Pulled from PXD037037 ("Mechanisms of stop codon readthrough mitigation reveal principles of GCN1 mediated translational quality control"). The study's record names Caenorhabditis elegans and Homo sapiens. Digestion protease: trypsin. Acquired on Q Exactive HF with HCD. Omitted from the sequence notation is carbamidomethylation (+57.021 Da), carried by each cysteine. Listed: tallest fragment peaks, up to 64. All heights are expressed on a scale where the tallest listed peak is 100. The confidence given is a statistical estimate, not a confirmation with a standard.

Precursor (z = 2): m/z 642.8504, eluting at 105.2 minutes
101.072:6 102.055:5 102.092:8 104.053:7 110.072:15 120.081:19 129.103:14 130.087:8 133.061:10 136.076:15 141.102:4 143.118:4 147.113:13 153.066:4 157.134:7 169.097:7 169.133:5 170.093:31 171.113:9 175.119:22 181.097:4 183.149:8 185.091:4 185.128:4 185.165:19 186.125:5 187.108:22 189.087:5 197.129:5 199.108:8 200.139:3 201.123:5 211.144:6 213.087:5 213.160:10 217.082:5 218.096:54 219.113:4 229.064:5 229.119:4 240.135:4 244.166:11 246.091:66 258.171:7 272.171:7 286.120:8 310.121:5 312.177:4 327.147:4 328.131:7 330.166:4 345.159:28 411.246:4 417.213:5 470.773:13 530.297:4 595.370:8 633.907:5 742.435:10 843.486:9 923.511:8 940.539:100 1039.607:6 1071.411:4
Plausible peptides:
- NMVPTFALVHR | 99%
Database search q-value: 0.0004 | Protein's organism: Caenorhabditis elegans | Measured neutral mass: 1283.686 Da
Peaks accounted for: {"immonium M": 104.05, "immonium H": 110.07, "immonium F": 120.08, "AL-CO internal": 157.13, "VP-CO internal": 169.13, "PT-CO internal": 171.11, "y1": 175.12, "PT-H2O internal": 181.10, "AL internal": 185.13, "LV-CO internal": 185.17, "VP internal": 197.13, "PT internal": 199.11, "LV internal": 213.16, "a2": 218.10, "FA internal": 219.11, "b2-NH3": 229.06, "b2": 246.09, "y2": 312.18, "b3-H2O": 327.15, "b3-NH3": 328.13, "b3": 345.16, "y3": 411.25, "PTFA internal": 417.21, "y8 2+": 470.77, "PTFAL internal": 530.30, "y5": 595.37, "y6": 742.44, "y7": 843.49, "y8-NH3": 923.51, "y8": 940.54, "y9": 1039.61}